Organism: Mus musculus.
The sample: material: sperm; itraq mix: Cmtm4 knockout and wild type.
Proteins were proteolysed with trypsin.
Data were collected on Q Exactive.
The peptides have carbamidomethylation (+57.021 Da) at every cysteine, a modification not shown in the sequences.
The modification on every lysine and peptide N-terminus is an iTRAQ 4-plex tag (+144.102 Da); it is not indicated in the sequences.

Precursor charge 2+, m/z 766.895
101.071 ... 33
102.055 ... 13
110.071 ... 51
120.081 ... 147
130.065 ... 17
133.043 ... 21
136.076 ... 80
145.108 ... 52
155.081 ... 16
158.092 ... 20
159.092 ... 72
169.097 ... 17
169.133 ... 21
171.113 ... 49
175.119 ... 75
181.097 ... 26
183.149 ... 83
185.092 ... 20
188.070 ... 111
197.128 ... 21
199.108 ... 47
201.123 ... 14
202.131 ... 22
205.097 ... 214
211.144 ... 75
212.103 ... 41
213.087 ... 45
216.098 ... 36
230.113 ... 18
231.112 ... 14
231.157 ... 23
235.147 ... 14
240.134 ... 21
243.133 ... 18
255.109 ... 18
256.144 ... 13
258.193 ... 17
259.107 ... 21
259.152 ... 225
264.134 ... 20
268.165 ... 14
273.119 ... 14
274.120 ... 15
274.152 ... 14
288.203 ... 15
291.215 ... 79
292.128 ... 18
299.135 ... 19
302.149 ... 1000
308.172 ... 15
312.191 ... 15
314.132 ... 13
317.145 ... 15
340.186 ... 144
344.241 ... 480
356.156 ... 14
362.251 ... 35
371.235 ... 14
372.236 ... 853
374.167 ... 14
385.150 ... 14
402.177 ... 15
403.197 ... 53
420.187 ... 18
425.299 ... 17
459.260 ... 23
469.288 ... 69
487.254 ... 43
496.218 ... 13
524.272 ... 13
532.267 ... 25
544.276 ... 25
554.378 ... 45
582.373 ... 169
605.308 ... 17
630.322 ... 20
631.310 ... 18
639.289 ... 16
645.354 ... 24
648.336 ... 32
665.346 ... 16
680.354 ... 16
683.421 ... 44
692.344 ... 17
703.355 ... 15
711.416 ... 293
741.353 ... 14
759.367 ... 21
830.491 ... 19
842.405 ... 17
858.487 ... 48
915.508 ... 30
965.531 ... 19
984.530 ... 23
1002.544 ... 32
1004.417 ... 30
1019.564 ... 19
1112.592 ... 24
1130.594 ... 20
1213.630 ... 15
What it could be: {"GGIPLEFGSQTPW": "very strong"}
Calculated mass: 1531.7793 Da
Intensity explained: 79%
Taxon: Mus musculus
Neutral mass: 1531.775 Da
Peptide ends: one end was not made by the enzyme
Peak identities:
imm. Q 101.071
imm. E 102.055
imm. F 120.081
cleaved tag 145.108
imm. W 159.092
internal-GI 171.113
internal-TP-18 181.097
internal-IP-28 183.149
internal-TP 199.108
b1 202.131
y1 205.097
internal-IP 211.144
internal-QT-18 212.103
internal-SQ 216.098
internal-QT 230.113
a2 231.157
internal-LE 243.133
internal-GSQ-18 255.109
b2 259.152
internal-GIP 268.165
internal-GSQ 273.119
internal-FGS-18 274.120
internal-FGS 292.128
internal-SQT-18 299.135
y2 302.149
internal-SQT 317.145
internal-PLE 340.186
a3 344.241
b3 372.236
internal-GSQT 374.167
y3 403.197
internal-FGSQ 420.187
b4 469.288
internal-PLEF 487.254
internal-PLEFG 544.276
a5 554.378
b5 582.373
internal-PLEFGS 631.310
a6 683.421
b6 711.416
a7 830.491
b7 858.487
b8 915.508
b9-18 984.530
b9 1002.544
b10-18 1112.592
b10 1130.594
b11-18 1213.630